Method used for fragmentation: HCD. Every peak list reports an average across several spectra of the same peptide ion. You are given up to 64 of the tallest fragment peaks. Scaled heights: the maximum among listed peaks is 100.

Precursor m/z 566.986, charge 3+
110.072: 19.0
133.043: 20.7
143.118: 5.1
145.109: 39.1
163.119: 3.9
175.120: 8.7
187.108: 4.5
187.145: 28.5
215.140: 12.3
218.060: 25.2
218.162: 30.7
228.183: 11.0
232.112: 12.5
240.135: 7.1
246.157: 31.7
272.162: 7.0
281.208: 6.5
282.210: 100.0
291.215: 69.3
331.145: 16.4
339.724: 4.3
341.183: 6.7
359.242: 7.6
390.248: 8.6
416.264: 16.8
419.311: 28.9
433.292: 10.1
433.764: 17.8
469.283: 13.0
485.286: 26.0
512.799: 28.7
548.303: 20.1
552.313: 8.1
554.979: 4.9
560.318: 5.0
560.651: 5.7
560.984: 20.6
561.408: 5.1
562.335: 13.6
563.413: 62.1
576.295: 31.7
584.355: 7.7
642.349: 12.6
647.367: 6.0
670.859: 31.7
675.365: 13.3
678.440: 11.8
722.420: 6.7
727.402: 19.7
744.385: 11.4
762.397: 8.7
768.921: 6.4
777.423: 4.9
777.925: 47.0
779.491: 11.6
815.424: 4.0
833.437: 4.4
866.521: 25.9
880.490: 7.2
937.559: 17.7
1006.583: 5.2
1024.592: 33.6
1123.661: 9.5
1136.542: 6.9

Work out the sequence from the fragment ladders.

The 3+ precursor ion, m/z 566.986, has neutral mass 1697.936 Da.

y fragments, read from the C-terminus, starting with one water and one proton (19.018):
y1 291.215: +272.197 = K(+144.10)
y2 563.413: +272.198 = K(+144.10)
y3 678.440: +115.027 = D
y4 779.491: +101.051 = T
y5 866.521: +87.030 = S
y6 937.559: +71.038 = A
y7 1024.592: +87.033 = S
y8 1123.661: +99.069 = V
From: last y ion; to: whole peptide (MH+); difference: 575.28 = a gap of unknown composition

b-ion ladder, read starting at the N-terminus, from a single proton (1.007):
b1 246.157: +245.150 = T with the terminal +144.10
b2 359.242: +113.085 = L/I
b3 416.264: +57.022 = G
b? 576.295: +160.031 = a gap that could be C + G
b? 675.365: +99.070 = V
b? 762.397: +87.032 = S
b? 833.437: +71.040 = A
b? 1136.542: +303.105 = a gap of unknown composition
Last b -> MH+ - H2O (whole peptide): 544.39 = a mass that would fit K(+144.10) + K(+144.10)

That gives (+144.10)-TLG{160.031}VSASTDK(+144.10)K(+144.10); these steps do not settle the rest. L = Leu or Ile.

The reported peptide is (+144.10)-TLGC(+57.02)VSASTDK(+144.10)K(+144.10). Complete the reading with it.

160.031: C(+57.02), 160.031 by calculation
Whole peptide: calculated 1697.935 Da, measured 1697.936.

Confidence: 0.99
Interpreted peaks: 291.215 is y1, 563.413 is y2, 282.210 is y2^2, 678.440 is y3, 339.724 is y3^2, 779.491 is y4, 390.248 is y4^2, 866.521 is y5, 433.764 is y5^2, 937.559 is y6, 469.283 is y6^2, 1024.592 is y7, 512.799 is y7^2, 1123.661 is y8, 562.335 is y8^2, 642.349 is y9^2, 670.859 is y10^2, 727.402 is y11^2, 246.157 is b1, 359.242 is b2, 416.264 is b3, 576.295 is b4, 675.365 is b5, 762.397 is b6, 833.437 is b7, 1136.542 is b10, 1006.583 is y7-H2O, 744.385 is b6-H2O, 815.424 is b7-H2O, 218.162 is a1, 548.303 is a4, 647.367 is a5, 560.984 is precursor-H2O^3, 187.108 is internal-VS, 218.060 is internal-GC(+57.02), 331.145 is internal-LGC(+57.02), 133.043 is immonium C(cam), 145.109 is tag ion